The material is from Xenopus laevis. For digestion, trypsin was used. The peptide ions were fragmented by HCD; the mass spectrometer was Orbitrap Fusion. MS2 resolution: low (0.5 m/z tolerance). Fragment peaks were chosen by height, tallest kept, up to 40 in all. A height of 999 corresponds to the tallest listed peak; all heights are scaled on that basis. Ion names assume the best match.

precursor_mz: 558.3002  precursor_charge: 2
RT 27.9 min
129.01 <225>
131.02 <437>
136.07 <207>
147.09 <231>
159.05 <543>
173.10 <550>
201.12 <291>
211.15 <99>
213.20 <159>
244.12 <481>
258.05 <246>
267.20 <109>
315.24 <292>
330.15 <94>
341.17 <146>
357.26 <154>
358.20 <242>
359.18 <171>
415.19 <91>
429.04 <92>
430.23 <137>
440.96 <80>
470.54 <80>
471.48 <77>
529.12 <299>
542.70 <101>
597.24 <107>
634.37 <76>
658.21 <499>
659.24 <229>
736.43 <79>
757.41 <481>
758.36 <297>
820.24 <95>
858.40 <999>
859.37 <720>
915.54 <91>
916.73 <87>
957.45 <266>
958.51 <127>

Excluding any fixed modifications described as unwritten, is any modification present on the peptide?
Nope.

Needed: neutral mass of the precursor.
A neutral mass of 1114.586 Da follows from (m/z − 1.00728) × 2.

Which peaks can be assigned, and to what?
147.09  y1+
244.12  y2+
315.24  y3+
430.23  y4+
529.12  y5+
658.21  y6+
330.15  y6++
757.41  y7+
858.40  y8+
957.45  y9+
159.05  b2+
258.05  b3+
359.18  b4+
129.01  y1-H2O+
341.17  b4-H2O+
131.02  a2+
659.24  y6+ M+1
758.36  y7+ M+1
958.51  y9+ M+1

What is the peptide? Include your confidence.
SAVTVEVDAPK
Probability correct: 99%

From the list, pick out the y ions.
y1, y2, y3, y4, y5, y6, y7, y8 and y9.

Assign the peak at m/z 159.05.
m/z 159.05, ion b2+, the first 2 residues (SA), charge 1+.

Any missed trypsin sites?
No missed sites.

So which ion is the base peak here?
At m/z 858.40: y8+, corresponding to the last 8 residues (TVEVDAPK), charge 1+.